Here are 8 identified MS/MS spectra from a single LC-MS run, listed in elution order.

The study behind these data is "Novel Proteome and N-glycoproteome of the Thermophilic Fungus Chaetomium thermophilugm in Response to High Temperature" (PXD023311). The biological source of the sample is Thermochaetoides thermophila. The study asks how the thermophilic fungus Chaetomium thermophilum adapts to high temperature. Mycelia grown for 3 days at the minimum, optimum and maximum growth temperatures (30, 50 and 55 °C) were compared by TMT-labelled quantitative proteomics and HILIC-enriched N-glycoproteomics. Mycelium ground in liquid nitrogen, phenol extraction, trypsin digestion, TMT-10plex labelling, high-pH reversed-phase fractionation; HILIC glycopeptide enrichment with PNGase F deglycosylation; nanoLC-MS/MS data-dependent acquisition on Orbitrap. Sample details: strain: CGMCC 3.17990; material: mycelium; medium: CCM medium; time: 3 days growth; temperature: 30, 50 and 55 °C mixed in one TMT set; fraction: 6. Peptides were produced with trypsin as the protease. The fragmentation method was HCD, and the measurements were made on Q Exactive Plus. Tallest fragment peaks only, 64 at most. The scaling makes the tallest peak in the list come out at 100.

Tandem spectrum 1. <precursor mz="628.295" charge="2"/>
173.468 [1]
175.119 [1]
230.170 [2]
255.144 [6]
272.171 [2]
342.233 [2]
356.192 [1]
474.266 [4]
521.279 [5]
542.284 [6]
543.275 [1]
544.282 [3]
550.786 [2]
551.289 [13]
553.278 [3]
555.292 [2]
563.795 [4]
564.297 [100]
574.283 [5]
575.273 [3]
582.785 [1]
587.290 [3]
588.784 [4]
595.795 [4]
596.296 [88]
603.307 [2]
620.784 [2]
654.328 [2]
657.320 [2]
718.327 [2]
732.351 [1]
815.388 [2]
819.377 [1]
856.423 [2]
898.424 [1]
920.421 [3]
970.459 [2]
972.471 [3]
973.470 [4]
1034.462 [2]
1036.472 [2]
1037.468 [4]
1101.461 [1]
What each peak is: 596.296 [p-64^2+]; 255.144 [y(2)-17]; 474.266 [y(4)]; 920.421 [b(6)-64]; 815.388 [y(7)-64]; 230.170 [cleaved tag]; 603.307 [y(5)]; 272.171 [y(2)]; 718.327 [b(4)-64]; 175.119 [y(1)]; 732.351 [y(6)]; 356.192 [y(3)-17]; 819.377 [b(5)-64]
Sequence: (+229.16)-M(+15.99)M(+15.99)EETTPR [strong]
Modifications: a TMT 6/10/11-plex tag on the N-terminus, oxidation on M1 and oxidation on M2 | Cleavages seen: 5 of 7 | Protein: Putative transporter protein (CTHT_0019260, G0S312)

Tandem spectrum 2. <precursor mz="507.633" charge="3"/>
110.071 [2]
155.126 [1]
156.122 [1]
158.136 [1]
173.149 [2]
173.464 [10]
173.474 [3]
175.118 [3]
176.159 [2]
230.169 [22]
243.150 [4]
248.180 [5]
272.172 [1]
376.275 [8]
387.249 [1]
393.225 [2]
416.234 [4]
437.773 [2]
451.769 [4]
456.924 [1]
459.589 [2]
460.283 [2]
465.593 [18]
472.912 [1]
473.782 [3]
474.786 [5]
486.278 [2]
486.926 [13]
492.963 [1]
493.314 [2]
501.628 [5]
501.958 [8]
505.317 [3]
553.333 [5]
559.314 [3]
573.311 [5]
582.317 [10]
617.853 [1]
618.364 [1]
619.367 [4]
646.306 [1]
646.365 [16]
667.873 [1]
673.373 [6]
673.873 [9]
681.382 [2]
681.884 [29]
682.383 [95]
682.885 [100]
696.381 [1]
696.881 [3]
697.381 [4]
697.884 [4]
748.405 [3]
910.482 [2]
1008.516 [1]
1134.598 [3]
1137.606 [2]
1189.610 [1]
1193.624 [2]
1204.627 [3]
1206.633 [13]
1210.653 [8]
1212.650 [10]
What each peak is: 230.169 [cleaved tag]; 501.958 [p-17^3+]; 376.275 [y(1)]; 501.628 [p-18^3+]; 573.311 [b(6)^2+]; 553.333 [y(5)^2+]; 451.769 [b(4)^2+]; 416.234 [b(2)]; 505.317 [y(2)]; 748.405 [y(4)]; 387.249 [b(3)^2+]; 617.853 [y(6)^2+]
Sequence: (+229.16)-GEK(+229.16)ENEK(+229.16) [strong]
Modifications: a TMT 6/10/11-plex tag on the N-terminus, a TMT 6/10/11-plex tag on K3 and a TMT 6/10/11-plex tag on K7 | Cleavages seen: 6 of 6 | Protein: Chitin synthase (CTHT_0051660, G0SDG1)

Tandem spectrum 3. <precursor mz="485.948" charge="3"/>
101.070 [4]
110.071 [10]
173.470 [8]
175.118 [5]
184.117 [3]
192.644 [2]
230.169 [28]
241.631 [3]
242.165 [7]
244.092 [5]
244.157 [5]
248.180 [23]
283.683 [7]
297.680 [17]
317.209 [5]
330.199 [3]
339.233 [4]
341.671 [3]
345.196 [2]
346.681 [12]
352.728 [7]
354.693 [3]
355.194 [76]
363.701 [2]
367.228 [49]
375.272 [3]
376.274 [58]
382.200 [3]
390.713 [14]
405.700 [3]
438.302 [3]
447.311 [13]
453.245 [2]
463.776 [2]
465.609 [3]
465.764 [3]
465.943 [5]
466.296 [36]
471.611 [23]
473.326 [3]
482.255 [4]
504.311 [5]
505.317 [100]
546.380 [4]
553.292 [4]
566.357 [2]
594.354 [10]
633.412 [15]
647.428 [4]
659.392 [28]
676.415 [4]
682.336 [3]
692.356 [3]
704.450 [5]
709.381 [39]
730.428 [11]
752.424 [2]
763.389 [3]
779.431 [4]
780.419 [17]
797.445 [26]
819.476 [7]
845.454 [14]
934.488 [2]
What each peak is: 376.274 [y(1)]; 230.169 [cleaved tag]; 447.311 [y(2)]; 110.071 [imm. H]; 546.380 [y(3)]; 647.428 [y(4)]; 482.255 [b(2)]; 101.070 [imm. Q]; 553.292 [b(3)]; 241.631 [b(2)^2+]; 345.196 [b(1)]
Sequence: (+229.16)-DHAQQTVAK(+229.16) [strong]
Modifications: a TMT 6/10/11-plex tag on the N-terminus and a TMT 6/10/11-plex tag on K9 | Cleavages seen: 7 of 8 | Protein: Uncharacterized protein (CTHT_0058120, G0SCR1)

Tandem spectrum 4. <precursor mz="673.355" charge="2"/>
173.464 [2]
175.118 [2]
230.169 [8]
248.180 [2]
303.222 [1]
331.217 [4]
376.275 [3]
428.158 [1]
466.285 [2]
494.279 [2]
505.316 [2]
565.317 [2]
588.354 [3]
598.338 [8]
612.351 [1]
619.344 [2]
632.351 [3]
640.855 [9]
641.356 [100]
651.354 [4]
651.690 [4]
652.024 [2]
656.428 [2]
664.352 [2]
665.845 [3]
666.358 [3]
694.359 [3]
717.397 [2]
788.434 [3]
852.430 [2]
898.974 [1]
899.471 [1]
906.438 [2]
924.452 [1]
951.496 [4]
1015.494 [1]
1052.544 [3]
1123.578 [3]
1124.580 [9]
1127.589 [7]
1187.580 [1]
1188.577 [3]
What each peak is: 641.356 [p-64^2+]; 230.169 [cleaved tag]; 951.496 [y(6)-64]; 331.217 [b(1)]; 376.275 [y(1)]; 694.359 [b(4)]; 588.354 [y(3)-64]; 788.434 [y(5)-64]; 494.279 [b(2)]; 565.317 [b(3)]; 664.352 [p-18^2+]; 717.397 [y(4)-64]; 906.438 [b(6)-64]; 505.316 [y(2)]; 466.285 [a(2)]; 852.430 [y(5)]; 303.222 [a(1)]; 1015.494 [y(6)]
Sequence: (+229.16)-TYAEM(+15.99)EK(+229.16) [strong]
Modifications: a TMT 6/10/11-plex tag on the N-terminus, oxidation on M5 and a TMT 6/10/11-plex tag on K7 | Cleavages seen: 6 of 6 | Protein: Inosine triphosphate pyrophosphatase (CTHT_0028050, G0S7G4)

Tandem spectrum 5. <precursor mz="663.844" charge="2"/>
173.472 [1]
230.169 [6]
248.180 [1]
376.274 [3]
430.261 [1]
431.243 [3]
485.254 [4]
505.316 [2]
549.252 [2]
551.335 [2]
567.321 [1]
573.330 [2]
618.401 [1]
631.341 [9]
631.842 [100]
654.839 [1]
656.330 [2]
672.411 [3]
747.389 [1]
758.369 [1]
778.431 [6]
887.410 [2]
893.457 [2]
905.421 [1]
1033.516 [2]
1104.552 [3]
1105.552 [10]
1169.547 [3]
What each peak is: 631.842 [p-64^2+]; 230.169 [cleaved tag]; 778.431 [y(4)]; 485.254 [b(3)-64]; 376.274 [y(1)]; 887.410 [b(6)-64]; 893.457 [y(5)]; 505.316 [y(2)]; 549.252 [b(3)]; 618.401 [y(3)]; 758.369 [b(5)-64]; 654.839 [p-18^2+]
Sequence: (+229.16)-GM(+15.99)DC(+57.02)IEK(+229.16) [strong]
Modifications: a TMT 6/10/11-plex tag on the N-terminus, oxidation on M2, carbamidomethylation on C4 and a TMT 6/10/11-plex tag on K7 | Cleavages seen: 5 of 6 | Protein: Mitochondrial intermembrane space import and assembly protein 40 (CTHT_0064920, G0SG38)

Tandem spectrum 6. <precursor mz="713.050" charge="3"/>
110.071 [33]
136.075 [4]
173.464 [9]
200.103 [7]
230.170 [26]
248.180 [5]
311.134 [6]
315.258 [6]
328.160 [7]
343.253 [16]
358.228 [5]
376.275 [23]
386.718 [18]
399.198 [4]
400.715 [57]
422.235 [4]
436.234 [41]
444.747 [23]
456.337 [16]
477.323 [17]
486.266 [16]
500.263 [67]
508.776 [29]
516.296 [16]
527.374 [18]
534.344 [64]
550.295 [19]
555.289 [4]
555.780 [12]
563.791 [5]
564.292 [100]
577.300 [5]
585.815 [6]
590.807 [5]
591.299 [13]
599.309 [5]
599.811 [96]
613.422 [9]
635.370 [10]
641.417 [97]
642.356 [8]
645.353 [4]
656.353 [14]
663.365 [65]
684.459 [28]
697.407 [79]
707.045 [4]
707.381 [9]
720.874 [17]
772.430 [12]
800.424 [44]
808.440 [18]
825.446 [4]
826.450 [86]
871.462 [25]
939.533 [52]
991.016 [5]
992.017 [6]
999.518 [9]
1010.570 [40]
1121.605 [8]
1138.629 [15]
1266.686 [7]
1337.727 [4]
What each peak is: 564.292 [b(8)^2+]; 599.811 [b(9)^2+]; 826.450 [y(5)]; 697.407 [y(4)]; 500.263 [b(7)^2+]; 663.365 [b(4)]; 534.344 [y(3)]; 400.715 [b(5)^2+]; 939.533 [y(6)]; 800.424 [b(5)]; 436.234 [b(6)^2+]; 1010.570 [y(7)]; 110.071 [imm. H]; 230.170 [cleaved tag]; 871.462 [b(6)]; 376.275 [y(1)]; 808.440 [y(5)-18]; 720.874 [b(11)^2+]; 477.323 [y(2)]; 516.296 [b(3)]; 1138.629 [y(8)]; 656.353 [b(10)^2+]; 591.299 [b(9)-17^2+]; 555.780 [b(8)-17^2+]; 772.430 [a(5)]; 635.370 [a(4)]; 707.381 [p-17^3+]; 999.518 [b(7)]; 1121.605 [y(8)-17]; 200.103 [internal-AQ]; 328.160 [internal-AQQ]; 1266.686 [y(9)]; 358.228 [b(1)]; 590.807 [b(9)-18^2+]; 399.198 [internal-AQQA]; 645.353 [b(4)-18]; 555.289 [b(8)-18^2+]; 1337.727 [y(10)]; 707.045 [p-18^3+]; 136.075 [imm. Y]
Sequence: (+229.16)-QGTFHAQQAIEYGTK(+229.16) [very strong]
Modifications: a TMT 6/10/11-plex tag on the N-terminus and a TMT 6/10/11-plex tag on K15 | Cleavages seen: 13 of 14 | Protein: Succinate--CoA ligase [ADP-forming] subunit alpha, mitochondrial (CTHT_0068800, G0SH58)

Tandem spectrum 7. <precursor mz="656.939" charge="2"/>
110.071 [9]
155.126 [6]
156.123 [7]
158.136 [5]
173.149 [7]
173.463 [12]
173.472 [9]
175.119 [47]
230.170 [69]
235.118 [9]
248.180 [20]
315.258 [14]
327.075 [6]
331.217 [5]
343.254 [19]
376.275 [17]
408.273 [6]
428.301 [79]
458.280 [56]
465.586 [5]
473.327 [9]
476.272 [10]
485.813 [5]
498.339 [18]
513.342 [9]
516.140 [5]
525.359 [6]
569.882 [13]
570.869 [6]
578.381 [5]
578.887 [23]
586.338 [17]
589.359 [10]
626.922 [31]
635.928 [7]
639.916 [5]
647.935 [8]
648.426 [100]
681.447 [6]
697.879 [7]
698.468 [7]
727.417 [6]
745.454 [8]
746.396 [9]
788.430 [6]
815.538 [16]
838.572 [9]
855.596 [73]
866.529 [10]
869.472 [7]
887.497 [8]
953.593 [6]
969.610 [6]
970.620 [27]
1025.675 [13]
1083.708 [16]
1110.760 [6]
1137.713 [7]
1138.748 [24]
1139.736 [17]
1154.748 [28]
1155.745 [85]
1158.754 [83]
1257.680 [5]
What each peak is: 648.426 [p-17^2+]; 428.301 [y(5)^2+]; 855.596 [y(5)]; 230.170 [cleaved tag]; 458.280 [b(2)]; 175.119 [y(1)]; 970.620 [y(6)]; 1138.748 [b(6)]; 343.254 [b(1)]; 498.339 [y(4)]; 815.538 [b(3)]; 315.258 [a(1)]; 1025.675 [b(5)]; 569.882 [b(6)^2+]; 513.342 [b(5)^2+]; 838.572 [y(5)-17]; 647.935 [p-18^2+]; 953.593 [y(6)-17]; 1110.760 [a(6)]; 485.813 [y(6)^2+]
Sequence: (+229.16)-IDK(+229.16)PILR [strong]
Modifications: a TMT 6/10/11-plex tag on the N-terminus and a TMT 6/10/11-plex tag on K3 | Cleavages seen: 5 of 6 | Protein: aspartyl aminopeptidase (CTHT_0070450, G0SHL4)

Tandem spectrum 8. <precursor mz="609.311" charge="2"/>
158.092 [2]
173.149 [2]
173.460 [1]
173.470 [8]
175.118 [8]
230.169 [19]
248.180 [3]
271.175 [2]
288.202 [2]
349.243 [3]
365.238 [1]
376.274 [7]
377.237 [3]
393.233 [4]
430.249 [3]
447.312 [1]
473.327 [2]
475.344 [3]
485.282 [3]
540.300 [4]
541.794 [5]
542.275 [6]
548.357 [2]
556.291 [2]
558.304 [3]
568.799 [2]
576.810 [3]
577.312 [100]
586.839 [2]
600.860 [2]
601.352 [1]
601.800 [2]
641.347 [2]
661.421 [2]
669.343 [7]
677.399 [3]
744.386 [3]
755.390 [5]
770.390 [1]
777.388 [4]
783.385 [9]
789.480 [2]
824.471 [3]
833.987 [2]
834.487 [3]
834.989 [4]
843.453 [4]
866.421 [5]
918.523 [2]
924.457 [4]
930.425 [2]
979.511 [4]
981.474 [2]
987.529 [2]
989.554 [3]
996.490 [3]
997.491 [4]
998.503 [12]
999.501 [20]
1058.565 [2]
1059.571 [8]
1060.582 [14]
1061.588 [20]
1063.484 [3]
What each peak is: 577.312 [p-64^2+]; 230.169 [cleaved tag]; 783.385 [b(4)]; 175.118 [y(1)]; 669.343 [b(3)]; 866.421 [b(5)-64]; 755.390 [a(4)]; 540.300 [b(2)]; 979.511 [b(6)-64]; 777.388 [y(6)-64]; 349.243 [a(1)]; 485.282 [y(4)-64]; 377.237 [b(1)]; 930.425 [b(5)]; 158.092 [y(1)-17]; 288.202 [y(2)]; 641.347 [a(3)]; 271.175 [y(2)-17]
Sequence: (+229.16)-FYENM(+15.99)LR [strong]
Modifications: a TMT 6/10/11-plex tag on the N-terminus and oxidation on M5 | Cleavages seen: 6 of 6 | Protein: nitric oxide dioxygenase (CTHT_0019520, G0S336)